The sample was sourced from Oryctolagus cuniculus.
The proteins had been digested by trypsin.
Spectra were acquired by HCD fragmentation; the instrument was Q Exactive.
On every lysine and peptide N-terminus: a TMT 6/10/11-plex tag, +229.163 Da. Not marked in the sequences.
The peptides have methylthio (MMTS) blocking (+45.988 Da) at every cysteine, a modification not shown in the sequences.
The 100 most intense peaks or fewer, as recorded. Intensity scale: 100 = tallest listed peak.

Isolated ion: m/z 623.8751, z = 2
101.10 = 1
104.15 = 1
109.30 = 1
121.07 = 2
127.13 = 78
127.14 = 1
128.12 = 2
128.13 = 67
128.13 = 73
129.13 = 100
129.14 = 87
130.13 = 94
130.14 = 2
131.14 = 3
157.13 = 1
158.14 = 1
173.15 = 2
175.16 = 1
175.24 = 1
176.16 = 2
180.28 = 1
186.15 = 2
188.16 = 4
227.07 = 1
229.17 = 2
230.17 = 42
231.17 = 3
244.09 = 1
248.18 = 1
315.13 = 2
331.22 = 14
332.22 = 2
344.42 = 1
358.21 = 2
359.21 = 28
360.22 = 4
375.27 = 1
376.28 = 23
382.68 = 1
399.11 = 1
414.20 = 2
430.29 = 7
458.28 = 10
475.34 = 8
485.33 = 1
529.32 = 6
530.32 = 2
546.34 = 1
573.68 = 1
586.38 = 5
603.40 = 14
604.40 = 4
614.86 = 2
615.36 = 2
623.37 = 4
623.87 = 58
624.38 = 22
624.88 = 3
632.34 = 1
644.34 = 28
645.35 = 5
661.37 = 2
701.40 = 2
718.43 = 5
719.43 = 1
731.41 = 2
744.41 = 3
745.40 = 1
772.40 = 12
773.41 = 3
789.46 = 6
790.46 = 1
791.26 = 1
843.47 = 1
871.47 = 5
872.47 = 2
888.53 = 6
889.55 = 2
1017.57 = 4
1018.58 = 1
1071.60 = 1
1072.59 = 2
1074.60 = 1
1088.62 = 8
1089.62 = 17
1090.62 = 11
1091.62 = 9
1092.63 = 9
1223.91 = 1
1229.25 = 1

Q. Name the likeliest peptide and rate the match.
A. EVADQVK
Chance of being right: 99%

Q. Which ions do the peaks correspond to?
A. 127.13 -> reporter, 127.14 -> reporter, 128.12 -> reporter, 128.13 -> reporter, 128.13 -> reporter, 129.13 -> reporter, 129.14 -> reporter, 130.13 -> reporter, 130.14 -> reporter, 131.14 -> reporter, 230.17 -> intact tag, 231.17 -> intact tag isotope, 244.09 -> internal DQ, 315.13 -> internal ADQ, 331.22 -> a1, 332.22 -> a1 isotope, 359.21 -> b1, 360.22 -> b1 isotope, 376.28 -> y1, 414.20 -> internal VADQ, 430.29 -> a2, 458.28 -> b2, 475.34 -> y2, 529.32 -> b3, 530.32 -> b3 isotope, 586.38 -> y3-NH3, 603.40 -> y3, 604.40 -> y3 isotope, 614.86 -> precursor-H2O²⁺, 615.36 -> precursor-NH3²⁺, 623.87 -> precursor²⁺, 624.38 -> precursor²⁺ isotope, 624.88 -> precursor²⁺ 2nd isotope, 644.34 -> b4, 645.35 -> b4 isotope, 701.40 -> y4-NH3, 718.43 -> y4, 719.43 -> y4 isotope, 744.41 -> a5, 772.40 -> b5, 773.41 -> b5 isotope, 789.46 -> y5, 790.46 -> y5 isotope, 843.47 -> a6, 871.47 -> b6, 872.47 -> b6 isotope, 888.53 -> y6

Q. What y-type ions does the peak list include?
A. y1, y2, y3, y4, y5 and y6.

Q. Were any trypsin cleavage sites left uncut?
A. The peptide contains none.